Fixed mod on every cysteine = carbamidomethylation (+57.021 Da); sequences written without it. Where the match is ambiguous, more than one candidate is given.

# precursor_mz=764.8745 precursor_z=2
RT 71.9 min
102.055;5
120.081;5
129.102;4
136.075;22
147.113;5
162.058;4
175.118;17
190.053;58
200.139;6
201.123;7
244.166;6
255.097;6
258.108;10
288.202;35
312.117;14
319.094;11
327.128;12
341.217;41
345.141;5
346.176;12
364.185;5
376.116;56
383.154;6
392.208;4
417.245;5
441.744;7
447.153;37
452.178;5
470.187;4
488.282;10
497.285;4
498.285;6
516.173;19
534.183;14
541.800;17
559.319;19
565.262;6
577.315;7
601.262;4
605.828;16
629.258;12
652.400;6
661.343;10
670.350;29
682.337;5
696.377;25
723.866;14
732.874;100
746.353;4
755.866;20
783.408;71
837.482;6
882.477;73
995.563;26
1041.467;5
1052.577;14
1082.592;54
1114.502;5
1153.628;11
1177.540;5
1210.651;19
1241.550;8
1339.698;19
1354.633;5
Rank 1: (ac)-M(ox)EGASIVSHAAEIR
Confidence in the match: near certain
Modifications: acetylation on the N-terminus and oxidation on M1
Molecular formula: C63H105N19O23S
Precursor error: -0.5 ppm
Share of listed intensity explained: 82%
Stretches of unproven order: none
Explained peaks: prec-CH4SO(2+) = 732.874 | y8 = 882.477 | y7 = 783.408 | b1 = 190.053 | b3 = 376.116 | y10 = 1082.592 | b4 = 447.153 | y2 = 288.202 | y13(2+) = 670.350 | y9 = 995.563 | y6 = 696.377 | prec-H2O(2+) = 755.866 | b5-H2O = 516.173 | y12 = 1210.651 | y5 = 559.319 | y13 = 1339.698 | y10(2+) = 541.800 | y1 = 175.118 | y12(2+) = 605.828 | b3-CH4SO = 312.117 | b5 = 534.183 | b6-H2O = 629.258 | b2 = 319.094 | y11 = 1153.628 | y13-H2O(2+) = 661.343 | int EGA = 258.108 | y4 = 488.282 | b12 = 1241.550 | y11(2+) = 577.315 | y8(2+) = 441.744 | y9(2+) = 498.285 | b2-CH4SO = 255.097 | b4-CH4SO = 383.154 | b12-CH4SO = 1177.540 | int EGAS = 345.141 | y3 = 417.245 | b13 = 1354.633 | b10 = 1041.467 | E immonium = 102.055 | b7-CH4SO = 682.337 | y7(2+) = 392.208 | a1 = 162.058 | b5-CH4SO = 470.187
Probable co-eluting peptide: LSYLSQANPTLPPK, 2+, precursor 764.92. Ions: y1 = 147.113 | b2 = 201.123 | y2 = 244.166 | y3 = 341.217 | b3 = 364.185 | y6 = 652.400 | y8 = 837.482 | y10 = 1052.577

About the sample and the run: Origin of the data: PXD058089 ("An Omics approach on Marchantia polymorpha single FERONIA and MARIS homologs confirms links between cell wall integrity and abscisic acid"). The sample analysed here came from Marchantia polymorpha. Recorded for this sample: run type: fraction series; material: thallus with rhizoids; pooled conditions: Tak-1, Tak-2, Mpfer-1, Mpmri-1; extract: strong cation exchange fractionation; fraction: SCX fraction 6. Digestion protease: trypsin. Mass spectrometer: Q Exactive Plus. Fragmentation method: HCD.